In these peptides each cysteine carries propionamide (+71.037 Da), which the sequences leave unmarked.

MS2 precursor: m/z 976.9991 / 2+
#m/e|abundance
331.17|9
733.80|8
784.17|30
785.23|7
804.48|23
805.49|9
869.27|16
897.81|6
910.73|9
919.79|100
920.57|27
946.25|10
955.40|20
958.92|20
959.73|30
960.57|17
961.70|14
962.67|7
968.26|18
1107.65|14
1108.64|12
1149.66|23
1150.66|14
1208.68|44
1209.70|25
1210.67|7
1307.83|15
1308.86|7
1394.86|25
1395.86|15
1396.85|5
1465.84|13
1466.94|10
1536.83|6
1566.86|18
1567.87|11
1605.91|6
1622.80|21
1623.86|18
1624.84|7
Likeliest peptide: DTGITASVTFRPTSTSPSK - almost certain, 99%
Elemental formula: C83H137N23O31
Precursor mass error: -0.7 ppm
Matched intensity: 76%
Cleavages seen: 11 of 18
Observed mass: 1951.984 Da
Order not shown by the fragments: G3-I4, P12-S16, P17-K19
What each peak is: {"331.17": "y3", "733.80": "y14^2", "784.17": "y15^2", "804.48": "y8", "805.49": "y8 M+1", "869.27": "y17^2", "910.73": "y18-18^2", "919.79": "y18^2", "960.57": "y9", "968.26": "parent-18^2", "1107.65": "y10", "1108.64": "y10 M+1", "1149.66": "b11", "1150.66": "b11 M+1", "1208.68": "y11", "1209.70": "y11 M+1", "1307.83": "y12", "1308.86": "y12 M+1", "1394.86": "y13", "1395.86": "y13 M+1", "1465.84": "y14", "1466.94": "y14 M+1", "1566.86": "y15", "1567.87": "y15 M+1", "1605.91": "b16-17", "1622.80": "b16", "1623.86": "b16 M+1"}

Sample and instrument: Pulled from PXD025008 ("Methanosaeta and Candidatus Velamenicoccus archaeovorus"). Sample details: run type: fraction series; organism: Methanosaeta and Candidatus Velamenicoccus archaeovorus (enrichment culture); material: cells; medium: methanogenic medium with limonene as carbon source; extract: 10 000 S pellet (10kS cells); fraction: gel slice 10. enzyme=trypsin. Acquisition: CID on LTQ Orbitrap Velos. Fragments were measured at unit resolution, so match them within 0.5 m/z.